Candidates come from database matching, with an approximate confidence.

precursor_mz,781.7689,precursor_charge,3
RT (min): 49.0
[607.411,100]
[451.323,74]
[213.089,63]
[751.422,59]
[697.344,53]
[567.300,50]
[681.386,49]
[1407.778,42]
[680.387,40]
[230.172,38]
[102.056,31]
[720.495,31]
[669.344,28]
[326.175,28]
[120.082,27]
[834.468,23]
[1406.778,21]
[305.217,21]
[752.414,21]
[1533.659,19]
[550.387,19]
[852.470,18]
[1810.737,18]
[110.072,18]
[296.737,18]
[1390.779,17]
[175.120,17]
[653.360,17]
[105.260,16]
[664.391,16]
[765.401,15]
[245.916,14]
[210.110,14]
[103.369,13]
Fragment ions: 451.32 is y1; 550.39 is y2; 607.41 is y3; 720.50 is y4; 567.30 is b2; 680.39 is b3; 751.42 is b4; 852.47 is b5; 834.47 is b5-H2O; 326.18 is int(PDL); 102.06 is imm. E; 305.22 is cleaved tag
Candidate sequences:
  (+304.21)-MMLATEETSPDLIGVK(+304.21) (prob. 0.99)
Mods: a TMTpro tag on the N-terminus and a TMTpro tag on K16
Calculated monoisotopic mass: 2342.2723 Da
Share of listed intensity explained: 47%
Cleavages seen: 8 of 15
From protein: Dystonin (Dst, Q91ZU6)
Location: 5168-5183
Organism: Mus musculus

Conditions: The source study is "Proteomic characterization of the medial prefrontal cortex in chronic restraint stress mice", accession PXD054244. Sample: Mus musculus. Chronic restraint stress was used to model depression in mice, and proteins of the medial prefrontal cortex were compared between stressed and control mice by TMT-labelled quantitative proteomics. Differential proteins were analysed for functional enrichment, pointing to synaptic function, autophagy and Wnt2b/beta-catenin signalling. Sample conditions: material: medial prefrontal cortex. For digestion, trypsin was used. The data come from Orbitrap Fusion Lumos.